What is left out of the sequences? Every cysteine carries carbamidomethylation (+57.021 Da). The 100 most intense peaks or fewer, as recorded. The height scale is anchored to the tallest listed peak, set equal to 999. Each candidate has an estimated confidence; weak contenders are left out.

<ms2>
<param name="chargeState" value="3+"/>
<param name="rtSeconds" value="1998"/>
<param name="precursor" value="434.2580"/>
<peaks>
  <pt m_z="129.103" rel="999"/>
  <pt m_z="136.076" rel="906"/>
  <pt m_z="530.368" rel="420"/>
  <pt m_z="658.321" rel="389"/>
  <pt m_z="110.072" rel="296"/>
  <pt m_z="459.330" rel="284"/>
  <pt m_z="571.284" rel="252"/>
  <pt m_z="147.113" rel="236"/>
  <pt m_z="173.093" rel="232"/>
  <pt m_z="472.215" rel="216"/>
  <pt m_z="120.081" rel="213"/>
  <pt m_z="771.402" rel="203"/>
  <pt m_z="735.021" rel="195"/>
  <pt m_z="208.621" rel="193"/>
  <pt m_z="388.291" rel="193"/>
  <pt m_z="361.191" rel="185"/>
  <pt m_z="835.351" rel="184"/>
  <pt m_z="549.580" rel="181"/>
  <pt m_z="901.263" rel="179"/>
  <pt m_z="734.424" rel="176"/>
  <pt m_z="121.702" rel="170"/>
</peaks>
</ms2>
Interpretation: (+42.01)-ERSGVSLAALKK
Probability correct: 85%
Modifications: acetylation on the N-terminus | Monoisotopic mass: 1299.7510 Da | Precursor mass error: +0.9 ppm | Cleavages seen: 7 of 11 | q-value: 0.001 | Observed mass: 1299.752 Da
Peaks accounted for:
y1-H2O	129.103
y1	147.113
y3	388.291
y4	459.330
b4	472.215
y5	530.368
b5	571.284
b6	658.321
b7	771.402

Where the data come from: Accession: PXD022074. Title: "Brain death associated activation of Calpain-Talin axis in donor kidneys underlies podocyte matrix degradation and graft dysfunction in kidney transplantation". The sample under study is from Homo sapiens. Sample conditions: run type: fraction series; material: kidney cortex biopsy, pooled; fraction: gel slice 23. The sample was digested using trypsin. What were the spectra measured on? Q Exactive HF.